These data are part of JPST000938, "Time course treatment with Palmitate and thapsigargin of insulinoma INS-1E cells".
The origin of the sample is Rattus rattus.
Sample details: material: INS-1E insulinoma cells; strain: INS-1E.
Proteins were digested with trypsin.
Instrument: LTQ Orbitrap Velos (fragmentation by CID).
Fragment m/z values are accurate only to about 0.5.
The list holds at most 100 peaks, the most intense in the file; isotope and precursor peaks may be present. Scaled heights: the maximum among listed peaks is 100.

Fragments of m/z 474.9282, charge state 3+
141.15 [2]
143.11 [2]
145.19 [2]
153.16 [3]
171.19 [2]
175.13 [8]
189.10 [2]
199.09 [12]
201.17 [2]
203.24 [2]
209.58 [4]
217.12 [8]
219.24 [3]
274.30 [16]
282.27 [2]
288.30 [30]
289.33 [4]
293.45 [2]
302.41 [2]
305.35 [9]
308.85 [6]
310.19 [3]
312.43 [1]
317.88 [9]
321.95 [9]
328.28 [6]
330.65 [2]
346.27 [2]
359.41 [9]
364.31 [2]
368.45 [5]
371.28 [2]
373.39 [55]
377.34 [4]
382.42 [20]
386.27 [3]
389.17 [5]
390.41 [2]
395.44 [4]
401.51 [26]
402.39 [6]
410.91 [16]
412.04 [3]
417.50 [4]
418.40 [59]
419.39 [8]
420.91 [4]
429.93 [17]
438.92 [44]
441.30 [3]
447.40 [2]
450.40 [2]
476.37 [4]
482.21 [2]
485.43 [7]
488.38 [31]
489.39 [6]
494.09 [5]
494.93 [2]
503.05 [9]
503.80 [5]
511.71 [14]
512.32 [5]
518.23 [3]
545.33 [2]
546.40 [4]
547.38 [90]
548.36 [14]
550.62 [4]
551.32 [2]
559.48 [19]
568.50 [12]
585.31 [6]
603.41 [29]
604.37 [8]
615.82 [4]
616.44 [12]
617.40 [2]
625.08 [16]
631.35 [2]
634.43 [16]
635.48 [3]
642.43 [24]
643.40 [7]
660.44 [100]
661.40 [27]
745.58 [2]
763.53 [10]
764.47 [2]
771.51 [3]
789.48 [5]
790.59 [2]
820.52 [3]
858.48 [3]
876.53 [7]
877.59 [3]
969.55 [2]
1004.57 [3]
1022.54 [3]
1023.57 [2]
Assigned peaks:
175.13 → y1 +R
288.30 → y2 +L
488.38 → y4 +SL
603.41 → y5 +D
660.44 → y6 +G
789.48 → y7 +E
395.44 → y7++
876.53 → y8 +S
438.92 → y8++
418.40 → b1 +(+304.21)-L
547.38 → b2 +E
634.43 → b3 +S
317.88 → b3++
763.53 → b4 +E
382.42 → b4++
820.52 → b5 +G
410.91 → b5++
1022.54 → b7 +DS
511.71 → b7++
568.50 → b8++ +L
625.08 → b9++ +L
642.43 → y6-H2O
321.95 → y6-H2O++
771.51 → y7-H2O
858.48 → y8-H2O
429.93 → y8-H2O++
1004.57 → b7-H2O
559.48 → b8-H2O++
503.05 → b7-H2O++ or y9++
419.39 → b1 iso1
489.39 → y4 iso1
548.36 → b2 iso1
604.37 → y5 iso1
635.48 → b3 iso1
661.40 → y6 iso1
764.47 → b4 iso1
790.59 → y7 iso1
877.59 → y8 iso1
1023.57 → b7 iso1
Assignment: (+304.21)-LESEGDSLLR 0.99
Monoisotopic mass: 1421.7669 Da; Precursor mass error: -2.9 ppm; Share of listed intensity explained: 69%; Backbone bonds with an ion: 9 of 9; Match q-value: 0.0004; Source protein: Protein transport protein Sec31A (Sec31a, Q9Z2Q1); Residues the ladder does not order: none